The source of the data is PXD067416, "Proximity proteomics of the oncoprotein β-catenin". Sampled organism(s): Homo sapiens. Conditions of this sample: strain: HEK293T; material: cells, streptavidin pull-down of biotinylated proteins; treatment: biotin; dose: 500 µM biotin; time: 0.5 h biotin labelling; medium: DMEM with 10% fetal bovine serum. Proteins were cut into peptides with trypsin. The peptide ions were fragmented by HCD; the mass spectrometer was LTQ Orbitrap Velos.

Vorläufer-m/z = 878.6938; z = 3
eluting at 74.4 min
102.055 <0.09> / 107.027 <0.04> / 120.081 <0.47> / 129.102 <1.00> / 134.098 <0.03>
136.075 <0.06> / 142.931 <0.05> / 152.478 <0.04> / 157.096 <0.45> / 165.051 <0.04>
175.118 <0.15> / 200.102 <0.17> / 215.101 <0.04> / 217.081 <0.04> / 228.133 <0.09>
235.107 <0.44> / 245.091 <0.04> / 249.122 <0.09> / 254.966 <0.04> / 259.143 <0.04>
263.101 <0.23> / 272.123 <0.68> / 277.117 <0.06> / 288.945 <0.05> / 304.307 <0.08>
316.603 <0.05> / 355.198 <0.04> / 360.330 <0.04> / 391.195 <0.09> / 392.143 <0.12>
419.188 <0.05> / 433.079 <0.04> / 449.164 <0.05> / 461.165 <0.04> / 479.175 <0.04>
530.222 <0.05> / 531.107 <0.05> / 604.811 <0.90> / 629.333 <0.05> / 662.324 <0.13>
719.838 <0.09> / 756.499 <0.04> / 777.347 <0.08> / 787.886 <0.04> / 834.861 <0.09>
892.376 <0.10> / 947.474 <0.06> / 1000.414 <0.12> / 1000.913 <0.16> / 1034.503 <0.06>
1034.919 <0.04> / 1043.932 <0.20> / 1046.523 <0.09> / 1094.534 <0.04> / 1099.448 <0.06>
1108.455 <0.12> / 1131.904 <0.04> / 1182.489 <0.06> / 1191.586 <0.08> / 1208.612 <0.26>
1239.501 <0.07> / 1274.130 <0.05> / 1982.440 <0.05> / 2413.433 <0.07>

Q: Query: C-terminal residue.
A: It is arginine (R).

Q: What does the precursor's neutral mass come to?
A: 2633.060 Da, which is the difference m/z − 1.00728 multiplied by 3.

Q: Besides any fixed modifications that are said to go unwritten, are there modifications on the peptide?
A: No, none to report.

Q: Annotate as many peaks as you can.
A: 175.118 (y1+) | 1208.612 (y10+) | 604.811 (y10++) | 662.324 (y11++) | 719.838 (y12++) | 777.347 (y13++) | 834.861 (y14++) | 892.376 (y15++) | 1000.414 (y17++) | 1043.932 (y18++) | 1108.455 (y19++) | 1239.501 (y21++) | 157.096 (b2+) | 272.123 (b3+) | 419.188 (b4+) | 947.474 (y8-NH3+) | 1094.534 (y9-NH3+) | 1191.586 (y10-NH3+) | 1034.919 (y18-H2O++) | 1099.448 (y19-H2O++) | 530.222 (b5-H2O+) | 129.102 (a2+) | 391.195 (a4+) | 215.101 (internal-VD) | 217.081 (internal-ES) | 235.107 (internal-DF-CO) | 249.122 (internal-FE-CO) | 263.101 (internal-DF) | 277.117 (internal-FE) | 392.143 (internal-DFE) | 479.175 (internal-DFES) | 102.055 (imm E) | 120.081 (imm F) | 1000.913 (y17++ iso1)

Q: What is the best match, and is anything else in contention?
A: GVDFESSEDDDDDPFMNTSSLRR [fairly confident, 90%]

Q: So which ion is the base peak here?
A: m/z 129.102 = a2+; the first 2 residues (GV), charge 1+, minus CO.

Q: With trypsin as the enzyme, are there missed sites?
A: Yes: after R22 (1 in all).